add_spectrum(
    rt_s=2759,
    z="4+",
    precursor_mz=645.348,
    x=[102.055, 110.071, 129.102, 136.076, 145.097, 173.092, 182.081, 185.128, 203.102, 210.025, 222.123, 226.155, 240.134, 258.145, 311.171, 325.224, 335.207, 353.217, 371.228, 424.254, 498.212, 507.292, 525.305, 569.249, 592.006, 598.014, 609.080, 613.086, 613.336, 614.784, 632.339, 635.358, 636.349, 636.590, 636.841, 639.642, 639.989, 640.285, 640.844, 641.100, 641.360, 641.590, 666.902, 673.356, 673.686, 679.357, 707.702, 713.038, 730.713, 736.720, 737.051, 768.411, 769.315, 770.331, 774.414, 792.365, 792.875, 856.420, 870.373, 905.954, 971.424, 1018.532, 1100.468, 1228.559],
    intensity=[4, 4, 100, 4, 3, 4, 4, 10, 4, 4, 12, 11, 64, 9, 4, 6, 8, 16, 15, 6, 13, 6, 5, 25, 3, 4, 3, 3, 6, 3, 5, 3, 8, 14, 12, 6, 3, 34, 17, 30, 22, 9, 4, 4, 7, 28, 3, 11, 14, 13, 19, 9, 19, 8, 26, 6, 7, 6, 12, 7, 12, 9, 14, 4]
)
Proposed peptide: EKIATPKVKNQLKETTEAAC[+57.0215]RY
Reliability: high
Formula: C111H188N32O36S
Bonds covered: 15 of 21
From protein: Glutathione S-transferase kappa 1 (GSTK1, Q9Y2Q3)
Protein's organism: Homo sapiens
Explained peaks: 240.13 b2-18, 640.29 y5, 641.10 precursor-18(4+) isotope, 679.36 y17(3+), 774.41 y20(3+), 569.25 y4, 737.05 y19(3+) isotope, 640.84 precursor-18(4+), 353.22 b3-18, 371.23 b3, 1100.47 y9, 498.21 y3, 736.72 y19(3+), 870.37 y7, 971.42 y8, 226.16 PK internal, 713.04 y18(3+), 185.13 IA internal, 258.15 b2, 1018.53 y17(2+), 905.95 y15(2+), 613.34 y21(4+) isotope, 856.42 y14(2+), 325.22 PKV internal, 424.25 b4-18, 525.31 b5-18, 666.90 b12-18(2+), 136.08 imm. Y, 1228.56 y10, 102.06 a1, 173.09 AT internal, 203.10 TT internal, 182.08 y1, 614.78 y10(2+), 613.09 y21(4+), 145.10 AT-28 internal

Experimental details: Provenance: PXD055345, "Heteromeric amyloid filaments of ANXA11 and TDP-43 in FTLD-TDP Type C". The sample was sourced from Homo sapiens. Cleaved with chymotrypsin. Recorded with HCD fragmentation (instrument: Q Exactive Plus).